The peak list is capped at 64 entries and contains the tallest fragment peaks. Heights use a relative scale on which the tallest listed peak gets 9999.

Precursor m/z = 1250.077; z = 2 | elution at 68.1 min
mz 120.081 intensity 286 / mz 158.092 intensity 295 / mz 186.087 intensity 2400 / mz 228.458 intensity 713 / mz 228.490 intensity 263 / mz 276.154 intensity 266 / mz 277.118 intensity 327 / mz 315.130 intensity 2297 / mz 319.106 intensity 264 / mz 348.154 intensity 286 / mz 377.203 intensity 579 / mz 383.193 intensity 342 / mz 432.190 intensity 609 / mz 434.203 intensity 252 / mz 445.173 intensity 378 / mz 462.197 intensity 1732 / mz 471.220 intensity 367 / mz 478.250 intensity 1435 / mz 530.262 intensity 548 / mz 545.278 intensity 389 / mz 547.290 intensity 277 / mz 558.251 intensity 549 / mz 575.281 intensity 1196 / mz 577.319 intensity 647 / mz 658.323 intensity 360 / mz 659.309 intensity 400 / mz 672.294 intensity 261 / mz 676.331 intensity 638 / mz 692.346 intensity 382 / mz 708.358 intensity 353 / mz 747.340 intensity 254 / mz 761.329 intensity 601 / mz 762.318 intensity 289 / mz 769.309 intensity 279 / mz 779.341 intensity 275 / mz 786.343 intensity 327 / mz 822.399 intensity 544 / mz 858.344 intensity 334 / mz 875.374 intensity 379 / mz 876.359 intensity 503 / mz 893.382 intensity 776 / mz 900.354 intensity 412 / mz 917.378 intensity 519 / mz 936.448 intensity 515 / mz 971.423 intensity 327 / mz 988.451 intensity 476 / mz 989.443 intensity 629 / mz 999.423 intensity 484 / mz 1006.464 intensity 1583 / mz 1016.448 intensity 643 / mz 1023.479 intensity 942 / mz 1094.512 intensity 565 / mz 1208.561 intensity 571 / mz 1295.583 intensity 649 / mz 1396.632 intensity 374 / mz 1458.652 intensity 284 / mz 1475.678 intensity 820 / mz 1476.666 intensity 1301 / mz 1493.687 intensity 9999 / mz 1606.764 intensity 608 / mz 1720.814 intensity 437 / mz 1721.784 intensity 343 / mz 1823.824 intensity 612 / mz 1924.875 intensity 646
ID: NAEFLTCNIPTSNASNNMVTTEK
Estimated confidence: 0.99
Mods: none | Elemental formula: C103H167N29O39S2 | Calculated mass: 2498.1417 Da | Matched intensity: 86% | Bond coverage: 20 of 22 | Organism: Homo sapiens | Stretches of unproven order: N1-A2, E22-K23
Interpreted peaks:
120.081	F immonium
158.092	a2
186.087	b2
276.154	y2
277.118	internal EF
315.130	b3
319.106	internal TCN
348.154	internal AEF
377.203	y3
432.190	internal LTCN
434.203	a4
445.173	b4-NH3
462.197	b4
471.220	internal PTSNA
478.250	y4
547.290	a5
558.251	b5-NH3
575.281	b5
577.319	y5
658.323	b6-H2O
659.309	b6-NH3
676.331	b6
708.358	y6
747.340	y14++
761.329	b7-H2O
762.318	b7-NH3
779.341	b7
822.399	y7
875.374	b8-H2O
876.359	b8-NH3
893.382	b8
936.448	y8
988.451	b9-H2O
989.443	b9-NH3
1006.464	b9
1023.479	y9
1094.512	y10
1208.561	y11
1295.583	y12
1396.632	y13
1458.652	b14-H2O
1475.678	y14-H2O
1476.666	b14
1493.687	y14
1606.764	y15
1720.814	y16
1823.824	y17
1924.875	y18

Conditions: The biological source of the sample is Homo sapiens. Experimental condition: strain: HEK-293T; material: nuclear extract; extract: mNeonGreen-Trap immunoprecipitation. Protein digestion was performed with trypsin. Spectra from Orbitrap Exploris 480, fragmentation method HCD.